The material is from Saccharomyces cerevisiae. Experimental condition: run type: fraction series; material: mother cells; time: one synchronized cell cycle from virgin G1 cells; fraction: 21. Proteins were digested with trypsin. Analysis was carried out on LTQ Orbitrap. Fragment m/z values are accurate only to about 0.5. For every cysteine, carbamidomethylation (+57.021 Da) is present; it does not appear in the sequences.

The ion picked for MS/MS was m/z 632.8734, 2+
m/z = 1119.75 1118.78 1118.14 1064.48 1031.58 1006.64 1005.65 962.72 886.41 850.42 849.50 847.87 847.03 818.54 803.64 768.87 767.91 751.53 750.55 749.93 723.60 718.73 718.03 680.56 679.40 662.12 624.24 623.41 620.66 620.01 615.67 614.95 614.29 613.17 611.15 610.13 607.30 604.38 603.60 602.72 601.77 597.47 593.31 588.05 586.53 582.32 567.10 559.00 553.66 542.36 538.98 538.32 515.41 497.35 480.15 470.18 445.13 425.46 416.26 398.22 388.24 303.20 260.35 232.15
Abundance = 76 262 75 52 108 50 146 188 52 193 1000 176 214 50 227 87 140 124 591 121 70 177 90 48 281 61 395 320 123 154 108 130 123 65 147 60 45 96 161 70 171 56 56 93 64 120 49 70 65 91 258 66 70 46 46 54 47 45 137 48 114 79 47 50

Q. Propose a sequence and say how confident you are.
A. TSNIVAHYLIK[Label:13C(6)]
P(correct): 99%

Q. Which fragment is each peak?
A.
* 542.36 = y4
* 679.40 = y5
* 750.55 = y6
* 849.50 = y7
* 425.46 = y7++
* 962.72 = y8
* 538.98 = y9++
* 582.32 = y10++
* 303.20 = b3
* 416.26 = b4
* 515.41 = b5
* 586.53 = b6
* 723.60 = b7
* 886.41 = b8
* 398.22 = b4-H2O
* 497.35 = b5-H2O
* 388.24 = a4
* 624.24 = parent-H2O++
* 680.56 = y5 M+1
* 751.53 = y6 M+1
* 850.42 = y7 M+1

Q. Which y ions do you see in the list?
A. y4, y5, y6, y7, y8, y9 and y10.

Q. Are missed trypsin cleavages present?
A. No missed sites.